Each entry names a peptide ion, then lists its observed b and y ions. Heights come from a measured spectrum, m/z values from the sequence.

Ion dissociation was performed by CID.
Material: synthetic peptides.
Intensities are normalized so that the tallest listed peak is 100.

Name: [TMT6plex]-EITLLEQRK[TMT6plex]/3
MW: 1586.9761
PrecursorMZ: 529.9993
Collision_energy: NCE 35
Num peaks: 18
330.7213 100 y3^2
359.2128 8 b1
376.2757 24 y1
395.2426 1 y4^2
451.7847 1 y5^2
472.2969 6 b2
508.3267 2 y6^2
558.8505 4 y7^2
573.3445 11 b3
606.8611 4 b8^2
615.3926 47 y8^2
660.4354 2 y3
686.4286 25 b4
789.4780 1 y4
799.5127 17 b5
902.5621 1 y5
928.5552 32 b6
1056.6139 1 b7

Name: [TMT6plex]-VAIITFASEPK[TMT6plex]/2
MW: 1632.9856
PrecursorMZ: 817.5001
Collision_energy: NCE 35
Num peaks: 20
329.2386 14 b1
376.2757 8 y1
400.2757 28 b2
473.3285 100 y2
513.3598 43 b3
602.3711 7 y3
626.4438 37 b4
689.4031 28 y4
727.4915 26 b5
760.4402 30 y5
874.5599 15 b6
907.5087 25 y6
945.5970 34 b7
1008.5563 49 y7
1032.6292 15 b8
1121.6404 39 y8
1161.6716 39 b9
1234.7245 13 y9
1258.7245 1 b10
1305.7616 21 y10

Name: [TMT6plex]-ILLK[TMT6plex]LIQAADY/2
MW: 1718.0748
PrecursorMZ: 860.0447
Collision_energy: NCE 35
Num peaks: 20
343.2543 4 b1
456.3383 6 b2
520.3858 12 b5^2
567.2409 2 y5
569.4224 3 b3
575.8371 2 y8^2
576.9279 19 b6^2
640.9572 34 b7^2
676.4757 32 b8^2
688.9211 2 y10^2
711.9943 19 b9^2
769.5078 100 b10^2
793.4091 10 y7
926.6803 5 b4
1039.7644 5 b5
1150.6670 3 y8
1152.8484 9 b6
1263.7510 4 y9
1280.9070 2 b7
1376.8351 4 y10

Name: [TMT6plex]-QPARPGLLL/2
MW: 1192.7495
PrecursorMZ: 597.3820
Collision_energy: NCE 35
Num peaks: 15
245.1860 2 y2
341.7135 6 b4^2
358.2288 46 b1
390.2399 2 b5^2
418.7713 1 y8^2
455.2816 1 b2
475.2927 10 b7^2
512.3442 11 y5
526.3187 4 b3
531.8347 44 b8^2
668.4454 1 y6
682.4198 10 b4
739.4825 1 y7
836.5353 100 y8
949.5781 3 b7

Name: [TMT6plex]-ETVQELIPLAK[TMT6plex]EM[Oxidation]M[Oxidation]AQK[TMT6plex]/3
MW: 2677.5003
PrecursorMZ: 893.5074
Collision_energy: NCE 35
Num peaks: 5
816.4301 33 b5
818.9620 100 y10^2
841.0187 33 b11^2
929.5141 67 b6
1042.5981 100 b7

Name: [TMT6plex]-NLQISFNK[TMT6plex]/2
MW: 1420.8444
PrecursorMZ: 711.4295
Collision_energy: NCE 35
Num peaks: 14
344.2131 46 b1
376.2757 18 y1
457.2972 40 b2
490.3187 23 y2
585.3558 100 b3
637.3871 27 y3
698.4398 22 b4
724.4191 97 y4
785.4719 22 b5
837.5032 63 y5
932.5403 10 b6
965.5618 41 y6
1046.5833 15 b7
1078.6458 30 y7